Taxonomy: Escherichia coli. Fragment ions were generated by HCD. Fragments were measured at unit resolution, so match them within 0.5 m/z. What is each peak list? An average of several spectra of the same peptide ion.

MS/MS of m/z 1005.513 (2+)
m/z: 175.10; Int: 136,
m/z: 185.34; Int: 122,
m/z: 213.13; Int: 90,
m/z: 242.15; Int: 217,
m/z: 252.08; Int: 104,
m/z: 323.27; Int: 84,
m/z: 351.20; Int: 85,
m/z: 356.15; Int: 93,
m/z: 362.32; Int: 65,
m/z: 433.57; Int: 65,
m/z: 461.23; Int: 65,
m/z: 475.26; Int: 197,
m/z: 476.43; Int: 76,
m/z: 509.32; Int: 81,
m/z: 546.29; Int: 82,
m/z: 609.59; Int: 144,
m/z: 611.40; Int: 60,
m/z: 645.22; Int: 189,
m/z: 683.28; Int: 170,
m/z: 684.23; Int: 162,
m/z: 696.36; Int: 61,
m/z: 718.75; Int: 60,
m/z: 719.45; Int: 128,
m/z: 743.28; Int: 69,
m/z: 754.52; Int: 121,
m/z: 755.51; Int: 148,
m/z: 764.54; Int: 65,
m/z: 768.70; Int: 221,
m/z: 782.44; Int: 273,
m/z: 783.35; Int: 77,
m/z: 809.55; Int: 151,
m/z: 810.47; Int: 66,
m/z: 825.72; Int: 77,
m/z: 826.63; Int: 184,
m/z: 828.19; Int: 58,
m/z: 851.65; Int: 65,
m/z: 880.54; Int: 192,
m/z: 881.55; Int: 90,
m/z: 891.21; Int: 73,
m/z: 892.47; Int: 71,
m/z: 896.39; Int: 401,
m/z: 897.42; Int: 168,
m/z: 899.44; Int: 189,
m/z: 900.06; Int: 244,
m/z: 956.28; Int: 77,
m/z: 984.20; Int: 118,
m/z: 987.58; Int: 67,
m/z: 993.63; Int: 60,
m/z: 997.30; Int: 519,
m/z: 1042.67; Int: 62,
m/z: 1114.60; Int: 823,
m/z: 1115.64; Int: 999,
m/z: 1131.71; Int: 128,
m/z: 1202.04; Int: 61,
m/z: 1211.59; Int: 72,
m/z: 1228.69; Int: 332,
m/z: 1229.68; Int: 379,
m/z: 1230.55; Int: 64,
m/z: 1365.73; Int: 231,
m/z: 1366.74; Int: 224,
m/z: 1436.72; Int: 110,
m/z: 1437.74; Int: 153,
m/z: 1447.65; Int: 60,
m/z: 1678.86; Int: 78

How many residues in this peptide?
18 residues in total.

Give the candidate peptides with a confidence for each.
VIFDVAHNPHAAEYLTGR
Probability: 99%

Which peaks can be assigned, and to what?
y1+ 175.10, a2+ 185.34, b2+ 213.13, b4+ 475.26, b4+ M+1 476.43, y9++ 509.32, a5+ 546.29, y5+ 609.59, b6+ 645.22, y12++ 683.28, y13++ 718.75, a7+ 754.52, b7-H2O+ 764.54, y14++ 768.70, b7+ 782.44, b7+ M+1 783.35, y7+ 809.55, y7+ M+1 810.47, y8+ 880.54, y8+ M+1 881.55, b8+ 896.39, b8+ M+1 897.42, y16++ 899.44, y17++ 956.28, b9+ 993.63, y10+ 1114.60, y11-NH3+ 1211.59, y11+ 1228.69, y12+ 1365.73, y12+ M+1 1366.74, y13+ 1436.72